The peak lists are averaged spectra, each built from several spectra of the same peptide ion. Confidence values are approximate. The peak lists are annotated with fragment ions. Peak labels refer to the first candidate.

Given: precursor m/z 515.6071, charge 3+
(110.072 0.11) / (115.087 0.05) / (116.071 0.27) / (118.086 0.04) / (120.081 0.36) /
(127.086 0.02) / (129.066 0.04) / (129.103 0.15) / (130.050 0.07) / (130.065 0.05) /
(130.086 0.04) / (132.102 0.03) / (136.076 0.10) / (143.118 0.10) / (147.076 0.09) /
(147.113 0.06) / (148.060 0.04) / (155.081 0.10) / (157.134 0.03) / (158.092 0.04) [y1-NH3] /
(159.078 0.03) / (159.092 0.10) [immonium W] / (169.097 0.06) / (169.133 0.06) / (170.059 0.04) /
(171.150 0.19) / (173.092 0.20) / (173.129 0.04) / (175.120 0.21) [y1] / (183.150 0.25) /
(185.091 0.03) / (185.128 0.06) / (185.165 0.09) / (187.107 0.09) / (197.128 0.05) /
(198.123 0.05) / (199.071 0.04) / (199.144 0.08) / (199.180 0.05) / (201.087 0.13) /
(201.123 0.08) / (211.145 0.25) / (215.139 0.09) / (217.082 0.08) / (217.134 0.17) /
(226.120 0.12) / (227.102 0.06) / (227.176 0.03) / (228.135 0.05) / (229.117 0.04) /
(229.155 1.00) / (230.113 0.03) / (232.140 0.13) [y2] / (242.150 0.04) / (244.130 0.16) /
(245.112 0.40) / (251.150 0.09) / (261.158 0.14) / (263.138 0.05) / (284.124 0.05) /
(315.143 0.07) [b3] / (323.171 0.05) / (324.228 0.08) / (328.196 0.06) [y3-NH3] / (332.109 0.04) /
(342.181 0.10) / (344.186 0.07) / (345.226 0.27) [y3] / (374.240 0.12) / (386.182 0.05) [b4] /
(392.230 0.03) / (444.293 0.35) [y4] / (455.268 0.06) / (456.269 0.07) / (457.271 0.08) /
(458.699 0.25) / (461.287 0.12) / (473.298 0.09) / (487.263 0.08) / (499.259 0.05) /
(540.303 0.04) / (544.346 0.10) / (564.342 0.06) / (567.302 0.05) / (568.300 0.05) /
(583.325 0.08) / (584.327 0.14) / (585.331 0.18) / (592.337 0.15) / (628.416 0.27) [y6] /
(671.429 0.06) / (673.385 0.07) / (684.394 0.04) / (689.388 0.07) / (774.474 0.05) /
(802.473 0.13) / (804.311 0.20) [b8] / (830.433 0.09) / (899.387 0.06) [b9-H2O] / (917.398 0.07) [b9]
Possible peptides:
- WGAASSEDLLAVIGR | 99%
Modified residues: none
Theoretical neutral mass: 1543.7995 Da
Bond coverage: 8 of 14
Protein: 7-carboxy-7-deazaguanine synthase (queE, P64554)
Protein's organism: Escherichia coli

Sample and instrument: Sample: Escherichia coli. Ions fragmented via HCD.